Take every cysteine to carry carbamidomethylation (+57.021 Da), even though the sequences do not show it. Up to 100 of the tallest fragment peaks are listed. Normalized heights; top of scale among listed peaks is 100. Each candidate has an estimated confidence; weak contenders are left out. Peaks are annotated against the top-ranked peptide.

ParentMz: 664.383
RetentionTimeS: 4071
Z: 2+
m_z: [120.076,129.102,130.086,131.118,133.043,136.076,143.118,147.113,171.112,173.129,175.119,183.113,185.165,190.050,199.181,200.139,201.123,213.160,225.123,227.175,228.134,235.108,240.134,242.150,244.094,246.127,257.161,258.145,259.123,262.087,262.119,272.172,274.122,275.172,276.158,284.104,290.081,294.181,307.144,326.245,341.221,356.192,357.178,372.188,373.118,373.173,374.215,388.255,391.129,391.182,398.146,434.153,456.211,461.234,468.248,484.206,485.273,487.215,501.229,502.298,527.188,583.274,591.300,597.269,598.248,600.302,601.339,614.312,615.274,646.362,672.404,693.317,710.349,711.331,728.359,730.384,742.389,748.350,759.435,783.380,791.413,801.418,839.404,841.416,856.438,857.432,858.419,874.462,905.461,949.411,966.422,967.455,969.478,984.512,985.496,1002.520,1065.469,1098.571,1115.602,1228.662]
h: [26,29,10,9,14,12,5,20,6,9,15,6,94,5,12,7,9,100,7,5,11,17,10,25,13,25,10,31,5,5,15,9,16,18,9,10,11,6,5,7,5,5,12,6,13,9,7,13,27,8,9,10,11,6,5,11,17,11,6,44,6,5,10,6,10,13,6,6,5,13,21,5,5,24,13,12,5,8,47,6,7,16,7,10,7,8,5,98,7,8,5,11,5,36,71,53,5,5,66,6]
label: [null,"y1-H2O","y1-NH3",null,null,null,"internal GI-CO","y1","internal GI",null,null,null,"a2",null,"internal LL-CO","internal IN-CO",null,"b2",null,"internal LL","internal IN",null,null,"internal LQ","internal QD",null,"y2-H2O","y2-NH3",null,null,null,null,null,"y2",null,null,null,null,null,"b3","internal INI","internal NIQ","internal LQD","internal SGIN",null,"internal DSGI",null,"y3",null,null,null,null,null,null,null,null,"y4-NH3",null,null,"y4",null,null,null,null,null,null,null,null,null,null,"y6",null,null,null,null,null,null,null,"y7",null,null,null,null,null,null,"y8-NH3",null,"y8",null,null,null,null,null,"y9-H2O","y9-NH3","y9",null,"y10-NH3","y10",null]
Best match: VLLQDSGINIQK, confident, 99%
Mods: none; Formula: C58H102N16O19; Calculated mass: 1326.7507 Da; Share of listed intensity explained: 59%; Bonds covered: 9 of 11; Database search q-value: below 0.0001; Source protein: Succinate--CoA ligase [GDP-forming] subunit beta, mitochondrial (g.39815, A0A1B6H359); Order not fixed by the main ion series: V1-L2, G7-I8

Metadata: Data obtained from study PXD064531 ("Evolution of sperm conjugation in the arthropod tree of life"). Experimental condition: organism: Cuerna striata; material: spermatostyles (pooled from several males); extract: SDS-PAGE gel slice, in-gel tryptic digest; fraction: gel slice 4. Proteins were digested with trypsin. For these measurements the instrument was Orbitrap Fusion Lumos.